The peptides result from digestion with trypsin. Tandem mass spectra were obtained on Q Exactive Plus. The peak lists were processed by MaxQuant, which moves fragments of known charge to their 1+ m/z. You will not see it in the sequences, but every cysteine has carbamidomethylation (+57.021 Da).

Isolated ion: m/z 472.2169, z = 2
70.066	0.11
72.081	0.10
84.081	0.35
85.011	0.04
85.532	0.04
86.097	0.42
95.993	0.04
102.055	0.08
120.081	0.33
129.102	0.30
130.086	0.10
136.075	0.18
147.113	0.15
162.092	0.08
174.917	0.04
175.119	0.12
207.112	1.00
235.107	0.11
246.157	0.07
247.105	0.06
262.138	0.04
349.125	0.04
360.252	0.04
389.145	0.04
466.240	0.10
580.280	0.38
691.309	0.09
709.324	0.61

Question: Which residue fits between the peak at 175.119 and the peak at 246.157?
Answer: A gap of 71.038 fits alanine (A), residue mass 71.037.

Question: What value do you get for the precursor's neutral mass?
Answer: Take the m/z, subtract 1.00728, multiply what remains by 2, and you get 942.419 Da.

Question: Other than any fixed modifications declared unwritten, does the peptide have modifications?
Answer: No, none.

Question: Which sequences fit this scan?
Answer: SFENGYAR (99%)

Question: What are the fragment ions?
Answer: y1 = 175.119; y2 = 246.157; y4 = 466.240; y5 = 580.280; y6 = 709.324; b2 = 235.107; y6-18 = 691.309; a2 = 207.112; immonium E = 102.055; immonium F = 120.081; immonium Y = 136.075

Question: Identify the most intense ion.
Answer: The peak at m/z 207.112 is a2: the first 2 residues (SF), charge 1+, minus CO.

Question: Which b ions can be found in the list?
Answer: b2.

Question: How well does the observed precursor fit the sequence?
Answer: Theoretical m/z 472.2170; mass error -0.3 ppm.